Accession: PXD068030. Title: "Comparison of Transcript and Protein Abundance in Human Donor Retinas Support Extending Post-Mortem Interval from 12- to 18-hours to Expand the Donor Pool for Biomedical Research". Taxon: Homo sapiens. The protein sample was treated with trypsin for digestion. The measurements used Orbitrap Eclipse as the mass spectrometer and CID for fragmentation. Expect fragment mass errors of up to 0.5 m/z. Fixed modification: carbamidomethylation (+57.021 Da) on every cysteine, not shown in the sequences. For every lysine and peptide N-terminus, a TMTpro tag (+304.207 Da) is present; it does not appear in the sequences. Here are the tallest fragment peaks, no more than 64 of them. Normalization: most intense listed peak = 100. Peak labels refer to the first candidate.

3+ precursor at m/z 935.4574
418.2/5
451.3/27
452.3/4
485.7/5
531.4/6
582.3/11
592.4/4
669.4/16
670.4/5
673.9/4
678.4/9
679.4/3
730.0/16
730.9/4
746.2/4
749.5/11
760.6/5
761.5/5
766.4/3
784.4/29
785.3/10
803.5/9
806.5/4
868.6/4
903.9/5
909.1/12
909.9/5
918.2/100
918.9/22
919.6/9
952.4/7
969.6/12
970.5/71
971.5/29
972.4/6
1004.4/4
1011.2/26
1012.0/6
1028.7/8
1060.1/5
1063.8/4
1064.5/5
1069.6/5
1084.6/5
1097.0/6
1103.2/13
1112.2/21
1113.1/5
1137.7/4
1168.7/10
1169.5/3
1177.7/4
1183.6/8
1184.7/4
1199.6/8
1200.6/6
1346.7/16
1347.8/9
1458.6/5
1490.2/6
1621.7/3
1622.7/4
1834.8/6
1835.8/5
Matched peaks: 451.3 (y1 +K); 582.3 (y2 +M); 669.4 (y3 +S); 784.4 (y4 +D); 970.5 (y5 +W); 1069.6 (y6 +V); 1458.6 (y9 +NCN(+0.98)); 730.0 (y9^2+); 803.5 (y10^2+ +F); 1137.7 (y16^2+); 418.2 (b1 +L); 531.4 (b2 +L); 678.4 (b3 +F); 749.5 (b4 +A); 806.5 (b5 +G); 969.6 (b6 +Y); 1084.6 (b7 +D); 1199.6 (b8 +D); 1346.7 (b9 +F); 673.9 (b9^2+); 868.6 (b12^2+ +NCN(+0.98)); 1834.8 (b13 +V); 1011.2 (b14^2+ +W); 1112.2 (b16^2+ +DS); 1177.7 (b17^2+ +M); 766.4 (y4-H2O); 952.4 (y5-H2O); 909.1 (b13-H2O^2+); 1103.2 (b16-H2O^2+); 1168.7 (b17-H2O^2+); 918.2 (b13^2+ or y12^2+); 452.3 (y1 13C); 670.4 (y3 13C); 679.4 (b3 13C); 785.3 (y4 13C); 971.5 (y5 13C); 1200.6 (b8 13C); 1347.8 (b9 13C)
Best hit: LLFAGYDDFNCN(+0.98)VWDSMK, 60%; or LLFAGYDDFN(+0.98)CNVWDSMK, 40%
The doubt is over which residue is modified.
Source protein: Guanine nucleotide-binding protein G(I)/G(S)/G(T) subunit beta-3 (GNB3, P16520) | Residues: 284-301 | Organism: Homo sapiens